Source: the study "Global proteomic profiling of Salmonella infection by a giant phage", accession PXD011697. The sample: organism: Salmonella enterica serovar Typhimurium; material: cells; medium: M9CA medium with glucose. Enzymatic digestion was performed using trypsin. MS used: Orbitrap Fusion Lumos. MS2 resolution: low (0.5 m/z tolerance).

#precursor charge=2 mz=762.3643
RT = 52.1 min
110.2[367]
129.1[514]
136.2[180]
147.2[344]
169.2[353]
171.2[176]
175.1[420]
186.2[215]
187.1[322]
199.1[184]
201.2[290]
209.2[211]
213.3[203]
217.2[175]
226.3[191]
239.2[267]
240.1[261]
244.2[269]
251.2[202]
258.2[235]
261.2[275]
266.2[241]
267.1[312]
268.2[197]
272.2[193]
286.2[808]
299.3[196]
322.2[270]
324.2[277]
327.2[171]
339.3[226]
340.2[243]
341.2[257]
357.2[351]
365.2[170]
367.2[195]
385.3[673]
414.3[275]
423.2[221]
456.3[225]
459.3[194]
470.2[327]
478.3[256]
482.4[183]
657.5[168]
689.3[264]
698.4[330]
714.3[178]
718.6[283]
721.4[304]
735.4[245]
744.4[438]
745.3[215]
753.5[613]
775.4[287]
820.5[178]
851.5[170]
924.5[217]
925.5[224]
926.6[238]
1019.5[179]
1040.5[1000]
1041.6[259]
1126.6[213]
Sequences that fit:
  EGVVVPPAPDQESEA (90%)
Molecular formula: C65H102N16O26; Share of listed intensity explained: 31%; Bonds covered: 5 of 14; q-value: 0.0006; Measured neutral mass: 1522.714 Da
Annotation:
775.4	y7
1040.5	y10
187.1	b2
286.2	b3
385.3	b4
201.2	y2-H2O
169.2	b2-H2O
367.2	b4-H2O
258.2	a3
357.2	a4
456.3	a5
753.5	prec-H2O^2
1041.6	y10 isotope